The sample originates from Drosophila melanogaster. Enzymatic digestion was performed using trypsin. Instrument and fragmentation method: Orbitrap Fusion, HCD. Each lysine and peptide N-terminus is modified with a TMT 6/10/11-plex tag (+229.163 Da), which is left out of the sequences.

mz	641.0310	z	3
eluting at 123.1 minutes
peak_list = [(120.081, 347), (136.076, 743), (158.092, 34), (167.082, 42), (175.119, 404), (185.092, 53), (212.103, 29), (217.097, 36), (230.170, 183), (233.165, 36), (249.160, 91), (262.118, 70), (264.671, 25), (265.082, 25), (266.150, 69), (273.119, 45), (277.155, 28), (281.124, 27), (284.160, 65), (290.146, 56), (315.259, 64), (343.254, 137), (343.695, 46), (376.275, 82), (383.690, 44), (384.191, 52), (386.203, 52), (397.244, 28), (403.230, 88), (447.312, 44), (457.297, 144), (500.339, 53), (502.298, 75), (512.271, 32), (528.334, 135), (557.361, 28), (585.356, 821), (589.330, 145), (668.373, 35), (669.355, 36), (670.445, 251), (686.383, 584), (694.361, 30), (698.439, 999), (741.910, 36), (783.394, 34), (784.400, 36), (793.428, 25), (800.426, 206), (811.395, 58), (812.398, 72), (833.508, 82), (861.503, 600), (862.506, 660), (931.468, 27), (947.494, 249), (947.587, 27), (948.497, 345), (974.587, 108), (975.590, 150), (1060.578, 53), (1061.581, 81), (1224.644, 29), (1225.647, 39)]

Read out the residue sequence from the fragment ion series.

Since the precursor at m/z 641.0310 has charge 3+, its neutral mass is 1920.071 Da.

y ions: C-terminus first, starting mass water plus a proton (19.018):
y1 175.119: +156.101 = R
y2 290.146: +115.027 = D
y3 403.230: +113.084 = L/I
y4 502.298: +99.068 = V
y5 589.330: +87.032 = S
y6 686.383: +97.053 = P
y7 800.426: +114.043 = N
y8 947.494: +147.068 = F
y9 1060.578: +113.084 = L/I
Going from the last y ion to the whole peptide (MH+): 860.50 = an unread stretch

b series, read from the N-terminus, starting from a proton (1.007):
b1 343.254: +342.247 = L/I with the terminal +229.16
b2 457.297: +114.043 = N
b3 528.334: +71.037 = A
b4 585.356: +57.022 = G
b5 698.439: +113.083 = L/I
b6 861.503: +163.064 = Y
b7 974.587: +113.084 = L/I

Matched peptide: INAGIYIFNPSVLDR. Calculated mass: 1920.067 Da. The ladders do not distinguish L from I.

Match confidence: 0.99
Fragment assignments: b5 (698.439); b4 (585.356); imm Y (136.076); b6 13C (862.506); b6 (861.503); y6 (686.383); y1 (175.119); imm F (120.081); a5 (670.445); y8 (947.494); y7 (800.426); whole tag (230.170); y5 (589.330); b2 (457.297); b1 (343.254); b3 (528.334); b7 (974.587); internal IY-CO (249.160); y3 (403.230); a6 (833.508); y4 (502.298); internal FN (262.118); internal PSV-H2O (266.150); internal PSV (284.160); a1 (315.259); y2 (290.146); a3 (500.339); internal PS (185.092); y9 (1060.578); y3-NH3 (386.203); y6++ (343.695); y2-NH3 (273.119); internal PS-H2O (167.082); y6-NH3 (669.355); y6-H2O (668.373); y7-NH3 (783.394); y1-NH3 (158.092); internal PSVLD (512.271); internal NP (212.103); internal IY (277.155); internal PSVL (397.244); a4 (557.361)